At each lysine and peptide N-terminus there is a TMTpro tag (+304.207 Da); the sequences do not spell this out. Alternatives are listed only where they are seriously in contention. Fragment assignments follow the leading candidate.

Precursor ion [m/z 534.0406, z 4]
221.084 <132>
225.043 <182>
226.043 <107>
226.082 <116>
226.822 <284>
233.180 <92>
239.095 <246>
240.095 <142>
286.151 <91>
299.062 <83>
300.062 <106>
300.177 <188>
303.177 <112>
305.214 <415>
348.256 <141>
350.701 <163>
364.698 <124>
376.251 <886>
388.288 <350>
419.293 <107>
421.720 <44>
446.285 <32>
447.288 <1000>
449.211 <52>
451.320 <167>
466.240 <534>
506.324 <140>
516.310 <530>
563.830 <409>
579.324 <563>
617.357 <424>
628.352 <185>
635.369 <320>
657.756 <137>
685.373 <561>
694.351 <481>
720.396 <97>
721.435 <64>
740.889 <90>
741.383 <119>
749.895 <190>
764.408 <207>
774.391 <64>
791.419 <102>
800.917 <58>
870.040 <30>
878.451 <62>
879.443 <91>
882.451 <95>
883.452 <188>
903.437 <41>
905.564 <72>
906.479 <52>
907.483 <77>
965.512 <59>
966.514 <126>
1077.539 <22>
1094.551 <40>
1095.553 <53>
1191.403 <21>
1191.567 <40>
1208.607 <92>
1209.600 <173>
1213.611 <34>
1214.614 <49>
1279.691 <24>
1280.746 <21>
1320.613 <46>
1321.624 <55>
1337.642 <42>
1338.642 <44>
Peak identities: 303.18 = y2, 466.24 = y3, 579.32 = y4, 694.35 = y5, 563.83 = y6++, 628.35 = y7++, 685.37 = y8++, 749.90 = y9++, 376.25 = b1, 447.29 = b2, 635.37 = b4, 764.41 = b5, 878.45 = b6, 720.40 = b8++, 286.15 = y2-NH3, 449.21 = y3-NH3, 740.89 = y9-H2O++, 741.38 = y9-NH3++, 791.42 = y10-H2O++, 516.31 = b3-H2O, 617.36 = b4-H2O, 907.48 = b11-NH3++, 348.26 = a1, 419.29 = a2, 506.32 = a3, 305.21 = cleaved tag
Top hit: AASTENEKDLYQR (prob. 99%)
Mods: only the fixed ones
Molecular formula: C79[13C]14H151N21[15N]4O31
Precursor mass error: -1.2 ppm
Share of listed intensity explained: 64%
Backbone bonds with an ion: 10 of 12
Order taken from the database: S3-T4, Q12-R13

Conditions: The peptides come from proteins digested with trypsin. These spectra were measured on Orbitrap Fusion Lumos.